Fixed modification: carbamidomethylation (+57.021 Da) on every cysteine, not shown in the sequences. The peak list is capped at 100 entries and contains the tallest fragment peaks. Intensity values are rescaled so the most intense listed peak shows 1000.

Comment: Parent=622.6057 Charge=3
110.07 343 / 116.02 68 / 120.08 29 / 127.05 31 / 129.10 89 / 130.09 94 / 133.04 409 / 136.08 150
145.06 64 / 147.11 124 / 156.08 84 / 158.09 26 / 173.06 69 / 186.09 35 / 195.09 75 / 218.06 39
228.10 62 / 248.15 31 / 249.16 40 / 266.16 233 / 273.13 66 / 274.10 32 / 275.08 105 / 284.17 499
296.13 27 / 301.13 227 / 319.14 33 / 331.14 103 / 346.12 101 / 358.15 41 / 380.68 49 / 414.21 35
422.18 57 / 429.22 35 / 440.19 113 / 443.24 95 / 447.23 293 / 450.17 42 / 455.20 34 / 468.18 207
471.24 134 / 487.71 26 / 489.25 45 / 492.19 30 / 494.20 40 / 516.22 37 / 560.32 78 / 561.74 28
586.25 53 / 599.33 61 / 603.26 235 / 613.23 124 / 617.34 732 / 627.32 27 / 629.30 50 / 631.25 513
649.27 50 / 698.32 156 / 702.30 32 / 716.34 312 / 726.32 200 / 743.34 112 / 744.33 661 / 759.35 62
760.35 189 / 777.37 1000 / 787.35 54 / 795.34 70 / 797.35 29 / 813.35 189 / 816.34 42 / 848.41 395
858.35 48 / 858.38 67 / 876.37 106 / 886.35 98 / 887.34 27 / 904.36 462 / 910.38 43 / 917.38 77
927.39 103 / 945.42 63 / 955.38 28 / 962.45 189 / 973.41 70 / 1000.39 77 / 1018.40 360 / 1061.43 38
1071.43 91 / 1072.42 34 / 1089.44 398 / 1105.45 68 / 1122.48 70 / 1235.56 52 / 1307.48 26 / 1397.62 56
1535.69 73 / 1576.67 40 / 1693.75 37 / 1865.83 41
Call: DGTGHYLCNACGLYHK (prob. 99%)
Monoisotopic mass: 1864.7985 Da | Explained intensity: 80% | Cleavages seen: 14 of 15 | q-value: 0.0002 | Neutral mass: 1864.795 Da
Interpreted peaks: imm(H) 110.07, y1-H2O 129.10, y1-NH3 130.09, imm(C(cam)) 133.04, imm(Y) 136.08, a2 145.06, y1 147.11, internal NA-CO 158.09, b2 173.06, internal NA 186.09, internal GH 195.09, internal CG 218.06, y2-H2O 266.16, internal HY-CO 273.13, b3 274.10, internal CN 275.08, y2 284.17, internal TGH 296.13, internal HY 301.13, internal CGL 331.14, internal CNA 346.12, internal GHY 358.15, y6-NH3++ 380.68, internal HYL 414.21, y3-H2O 429.22, a5 440.19, y3 447.23, b5-H2O 450.17, b5 468.18, internal GHYL 471.24, internal CGLY 494.20, y4 560.32, y9++ 561.74, b6-H2O 613.23, y5 617.34, b6 631.25, a7 716.34, b7-H2O 726.32, b7 744.33, y6-NH3 760.35, y6 777.37, y7 848.41, a8 876.37, b8-H2O 886.35, b8 904.36, y8-NH3 945.42, y8 962.45, b9-H2O 1000.39, b9 1018.40, b10-H2O 1071.43, b10-NH3 1072.42, b10 1089.44, y9-NH3 1105.45, y9 1122.48, y10 1235.56, y12 1535.69, y14 1693.75

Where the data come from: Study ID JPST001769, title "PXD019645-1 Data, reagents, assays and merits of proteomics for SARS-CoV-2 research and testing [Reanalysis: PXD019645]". Cleavage enzyme: trypsin. Acquisition was done on Orbitrap Fusion Lumos.